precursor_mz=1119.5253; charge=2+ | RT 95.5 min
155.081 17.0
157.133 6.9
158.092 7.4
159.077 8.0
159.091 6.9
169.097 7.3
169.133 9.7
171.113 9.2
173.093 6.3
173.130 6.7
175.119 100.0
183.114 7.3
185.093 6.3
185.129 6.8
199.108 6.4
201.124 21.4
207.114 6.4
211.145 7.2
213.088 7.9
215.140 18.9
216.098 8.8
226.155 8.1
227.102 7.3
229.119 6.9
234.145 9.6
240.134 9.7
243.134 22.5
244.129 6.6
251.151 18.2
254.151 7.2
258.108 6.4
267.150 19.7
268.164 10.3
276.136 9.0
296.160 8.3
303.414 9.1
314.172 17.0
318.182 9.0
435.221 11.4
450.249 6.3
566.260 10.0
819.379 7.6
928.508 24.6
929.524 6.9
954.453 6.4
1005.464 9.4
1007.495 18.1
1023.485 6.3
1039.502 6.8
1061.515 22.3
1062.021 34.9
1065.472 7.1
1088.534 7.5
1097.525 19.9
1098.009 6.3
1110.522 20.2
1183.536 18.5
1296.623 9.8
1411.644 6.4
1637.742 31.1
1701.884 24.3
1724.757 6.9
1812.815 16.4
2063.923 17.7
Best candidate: ELALSSPEDLTQDFEEMKR (prob. 99%)
Chemical formula: C95H152N24O36S
Monoisotopic mass: 2237.0522 Da
Precursor error: -7.2 ppm
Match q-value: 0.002
Protein match: Microtubule associated protein 1A (MAP1A, A0ABI7Z5R3)
Protein positions: 760-778
Protein's organism: Felis catus
Measured neutral mass: 2237.036 Da
Ion assignments:
- 158.092: y1-17
- 175.119: y1
- 215.140: a2
- 243.134: b2
- 296.160: b3-18
- 314.172: b3
- 819.379: y13^2+
- 954.453: y7
- 1023.485: b18-18^2+
- 1065.472: y8-17
- 1110.522: precursor-18^2+
- 1183.536: y9
- 1296.623: y10
- 1411.644: y11
- 1637.742: y13
- 1724.757: y14
- 2063.923: b18

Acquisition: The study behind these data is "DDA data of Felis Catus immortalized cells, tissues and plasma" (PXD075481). Organism of origin: Felis catus. Sample details: material: brain tissue; health: healthy. The proteins had been digested by trypsin. Instrument: Q Exactive HF (fragmentation by HCD).